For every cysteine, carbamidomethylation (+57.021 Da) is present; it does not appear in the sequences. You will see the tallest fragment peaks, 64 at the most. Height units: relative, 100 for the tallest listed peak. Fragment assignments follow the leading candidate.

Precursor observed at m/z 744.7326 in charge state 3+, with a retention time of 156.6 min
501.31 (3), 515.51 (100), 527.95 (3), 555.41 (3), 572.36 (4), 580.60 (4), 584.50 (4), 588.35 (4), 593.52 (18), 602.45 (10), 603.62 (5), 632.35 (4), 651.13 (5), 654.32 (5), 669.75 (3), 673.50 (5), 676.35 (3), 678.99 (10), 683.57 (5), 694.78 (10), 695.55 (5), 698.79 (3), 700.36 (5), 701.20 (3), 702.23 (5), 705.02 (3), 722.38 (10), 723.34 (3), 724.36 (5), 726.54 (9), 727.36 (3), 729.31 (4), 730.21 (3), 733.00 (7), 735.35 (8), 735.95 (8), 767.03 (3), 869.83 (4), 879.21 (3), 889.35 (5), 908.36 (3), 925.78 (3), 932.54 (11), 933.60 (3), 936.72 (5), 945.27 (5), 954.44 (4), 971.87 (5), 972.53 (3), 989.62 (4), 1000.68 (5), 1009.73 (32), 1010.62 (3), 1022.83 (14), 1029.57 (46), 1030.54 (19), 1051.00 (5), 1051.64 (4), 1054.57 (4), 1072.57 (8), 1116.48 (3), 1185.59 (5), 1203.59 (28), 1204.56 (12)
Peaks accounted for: 722.38 y7+; 932.54 y9+; 1029.57 y10+; 1009.73 y19++; 572.36 b5+; 700.36 b6+; 1072.57 b10+; 1203.59 b11+; 602.45 b11++; 1022.83 b19++; 1054.57 b10-H2O+; 1185.59 b11-H2O+; 593.52 b11-H2O++; 701.20 b6+ iso1; 723.34 y7+ iso1; 933.60 y9+ iso1; 1030.54 y10+ iso1; 1204.56 b11+ iso1
Suggested sequence: TLEDLKITGTMPPLPLEATGL and a sodium ion in place of a proton (+21.982 Da), position not fixed by the fragments
Probability: 0.90
From protein: Monocyte differentiation antigen CD14 (CD14, P08571)
Location: 122-142

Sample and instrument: Derived from Homo sapiens. Sample conditions: method: Orbitrap Fusion Lumos, chymotrypsin digest, CID. The protease used was chymotrypsin. Fragment ions were generated by CID. Fragment masses are of low resolution, good to about 0.5 m/z.